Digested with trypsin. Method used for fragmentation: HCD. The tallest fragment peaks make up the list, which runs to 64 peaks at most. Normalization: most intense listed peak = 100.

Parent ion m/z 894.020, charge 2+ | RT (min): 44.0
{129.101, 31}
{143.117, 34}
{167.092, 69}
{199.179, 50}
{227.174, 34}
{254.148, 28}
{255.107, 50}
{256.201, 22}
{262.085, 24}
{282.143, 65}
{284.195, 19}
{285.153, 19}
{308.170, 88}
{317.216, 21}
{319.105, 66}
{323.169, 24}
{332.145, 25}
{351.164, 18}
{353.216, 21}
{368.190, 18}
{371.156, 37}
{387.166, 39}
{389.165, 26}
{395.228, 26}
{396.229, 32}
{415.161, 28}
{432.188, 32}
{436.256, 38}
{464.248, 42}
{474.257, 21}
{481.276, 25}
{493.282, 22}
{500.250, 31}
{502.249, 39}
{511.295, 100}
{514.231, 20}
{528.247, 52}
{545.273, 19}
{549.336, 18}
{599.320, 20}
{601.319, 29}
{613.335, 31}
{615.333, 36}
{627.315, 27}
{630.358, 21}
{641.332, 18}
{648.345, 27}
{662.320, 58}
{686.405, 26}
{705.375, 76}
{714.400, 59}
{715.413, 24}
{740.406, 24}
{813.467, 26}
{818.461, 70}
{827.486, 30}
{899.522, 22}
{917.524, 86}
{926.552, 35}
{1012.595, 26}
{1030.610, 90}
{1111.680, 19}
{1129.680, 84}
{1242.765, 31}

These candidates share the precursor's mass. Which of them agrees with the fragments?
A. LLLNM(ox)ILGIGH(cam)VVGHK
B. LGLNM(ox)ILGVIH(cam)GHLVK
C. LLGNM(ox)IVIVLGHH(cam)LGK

Which one? C, LLGNM(ox)IVIVLGHH(cam)LGK. The b and y ions that match come to 1 for A, 4 for B and 12 for C.

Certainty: 90%
Annotated peaks:
  317.216 y(3) +LGK
  511.295 y(4) +H(cam)
  648.345 y(5) +H
  705.375 y(6) +G
  818.461 y(7) +L
  917.524 y(8) +V
  1030.610 y(9) +I
  1129.680 y(10) +V
  1242.765 y(11) +I
  227.174 b(2) +LL
  284.195 b(3) +G
  545.273 b(5) +NM(ox)
  129.101 y(1)-H2O
  493.282 y(4)-H2O
  481.276 b(5)-CH4SO
  528.247 b(5)-NH3
  641.332 b(6)-NH3
  740.406 b(7)-NH3
  630.358 b(12)-NH3^2
  199.179 a(2)
  256.201 a(3)
  285.153 internal LGN
  308.170 internal LGH
  319.105 internal GNM(ox)
  389.165 internal GHH(cam)
  432.188 internal LGNM(ox)
  502.249 internal LGHH(cam)